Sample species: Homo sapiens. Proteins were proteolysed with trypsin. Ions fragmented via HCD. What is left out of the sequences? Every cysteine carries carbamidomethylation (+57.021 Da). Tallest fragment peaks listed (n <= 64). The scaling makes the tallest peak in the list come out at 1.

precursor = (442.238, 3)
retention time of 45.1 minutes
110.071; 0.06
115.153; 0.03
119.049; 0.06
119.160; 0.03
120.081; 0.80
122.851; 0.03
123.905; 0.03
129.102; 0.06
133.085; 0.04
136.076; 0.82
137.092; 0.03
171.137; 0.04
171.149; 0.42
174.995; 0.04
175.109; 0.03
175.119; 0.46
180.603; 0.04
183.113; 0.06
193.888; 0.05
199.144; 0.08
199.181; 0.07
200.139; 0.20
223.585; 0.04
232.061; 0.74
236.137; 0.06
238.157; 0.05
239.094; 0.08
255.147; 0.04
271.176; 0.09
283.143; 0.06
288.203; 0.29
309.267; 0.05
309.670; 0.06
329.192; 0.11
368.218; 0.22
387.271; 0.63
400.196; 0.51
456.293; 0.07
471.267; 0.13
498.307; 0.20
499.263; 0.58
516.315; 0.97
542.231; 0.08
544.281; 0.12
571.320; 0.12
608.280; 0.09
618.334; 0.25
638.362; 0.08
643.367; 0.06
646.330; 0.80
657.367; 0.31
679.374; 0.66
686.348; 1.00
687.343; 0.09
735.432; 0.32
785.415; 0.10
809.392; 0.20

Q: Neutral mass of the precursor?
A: Neutral mass = 3 × (m/z − 1.00728) = 1323.692 Da.

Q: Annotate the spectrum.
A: y1 +R at 175.119, y2 +L at 288.203, y3 +V at 387.271, y4 +E at 516.315, y5 +Y at 679.374, b3 +QRD at 400.196, b4 +V at 499.263, b5 +F at 646.330, b6 +Y at 809.392, y2-NH3 at 271.176, y4-H2O at 498.307, a4 at 471.267, a5 at 618.334, imm. F at 120.081, imm. Y at 136.076

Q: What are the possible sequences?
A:
  QRDVFYEVLR | near certain, 99%

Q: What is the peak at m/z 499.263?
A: Peak at m/z 499.263, assigned b4: the first 4 residues (QRDV), charge 1+.

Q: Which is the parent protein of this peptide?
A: Codanin-1 (CDAN1, Q8IWY9), residues 455 to 464.

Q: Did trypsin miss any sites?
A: n = 1; after R2.